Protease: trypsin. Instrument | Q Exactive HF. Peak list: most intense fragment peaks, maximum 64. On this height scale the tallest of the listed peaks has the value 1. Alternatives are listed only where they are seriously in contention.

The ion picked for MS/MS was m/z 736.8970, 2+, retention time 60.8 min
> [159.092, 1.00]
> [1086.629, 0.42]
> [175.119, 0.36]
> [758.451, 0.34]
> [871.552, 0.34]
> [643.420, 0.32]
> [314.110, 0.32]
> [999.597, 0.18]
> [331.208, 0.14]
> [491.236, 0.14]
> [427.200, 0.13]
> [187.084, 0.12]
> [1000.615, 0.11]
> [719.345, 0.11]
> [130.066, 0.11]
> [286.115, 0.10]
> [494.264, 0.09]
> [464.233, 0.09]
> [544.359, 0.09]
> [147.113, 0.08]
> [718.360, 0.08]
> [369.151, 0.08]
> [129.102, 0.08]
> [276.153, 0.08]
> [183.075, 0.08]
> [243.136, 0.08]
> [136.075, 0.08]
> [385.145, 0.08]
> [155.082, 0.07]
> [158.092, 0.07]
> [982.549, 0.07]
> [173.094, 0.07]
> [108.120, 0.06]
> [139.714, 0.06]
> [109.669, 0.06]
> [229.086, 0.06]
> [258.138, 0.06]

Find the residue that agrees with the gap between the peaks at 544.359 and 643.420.
The match is valine (V): gap 99.061, residue mass 99.068.

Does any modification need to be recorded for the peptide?
No, nothing to report.

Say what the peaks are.
m/z 158.092: y1-NH3
m/z 159.092: immonium W
m/z 173.094: a2
m/z 175.119: y1
m/z 183.075: b2-H2O
m/z 369.151: b3-H2O
m/z 544.359: y4
m/z 643.420: y5
m/z 758.451: y6
m/z 871.552: y7
m/z 999.597: y8
m/z 1086.629: y9

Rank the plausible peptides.
EAWSQIDVQLKR
How sure: 99%
Alternatives: none

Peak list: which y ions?
y1, y4, y5, y6, y7, y8 and y9.

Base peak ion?
At m/z 159.092: immonium W, corresponding to the immonium ion of tryptophan.

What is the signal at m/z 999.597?
m/z 999.597 is identified as y8, representing the last 8 residues (QIDVQLKR), charge 1+.

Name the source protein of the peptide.
LemA protein (lemA, A0A0H2UQI3), residues 32 to 43.